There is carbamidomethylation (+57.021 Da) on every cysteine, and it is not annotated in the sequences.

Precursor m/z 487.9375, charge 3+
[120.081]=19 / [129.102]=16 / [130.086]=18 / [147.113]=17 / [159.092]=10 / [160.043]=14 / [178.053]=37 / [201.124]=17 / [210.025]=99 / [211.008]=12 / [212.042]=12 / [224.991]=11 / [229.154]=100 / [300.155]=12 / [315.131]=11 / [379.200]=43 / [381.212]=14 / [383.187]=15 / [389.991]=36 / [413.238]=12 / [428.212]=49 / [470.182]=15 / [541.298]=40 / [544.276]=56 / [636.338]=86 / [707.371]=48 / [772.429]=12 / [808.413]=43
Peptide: QADLILTAGTVTMK - confident, 99%
Precursor error: -0.1 ppm
Explained intensity: 47%
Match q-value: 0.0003
Protein match: NAD(P)H-quinone oxidoreductase subunit K, chloroplastic (ndhK, P56756)
Residues: 71-84
Neutral mass: 1460.791 Da
Order not fixed by the main ion series: Q1-D3, G9-V11, T12-M13
Interpreted peaks:
  129.102 y(1)-H2O
  130.086 y(1)-NH3
  147.113 y(1)
  201.124 int TV
  300.155 int ADL
  315.131 b(3)
  379.200 y(3)
  413.238 int ADLI
  428.212 b(4)
  541.298 b(5)
  636.338 y(6)
  707.371 y(7)
  808.413 y(8)

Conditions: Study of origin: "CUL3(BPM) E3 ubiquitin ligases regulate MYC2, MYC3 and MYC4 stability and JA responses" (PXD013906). organism=Arabidopsis thaliana. Sample details: material: seedlings; genotype: 35S:GFP-BPM6 overexpression; extract: co-immunoprecipitation. The proteins had been digested by trypsin. MS used: Q Exactive.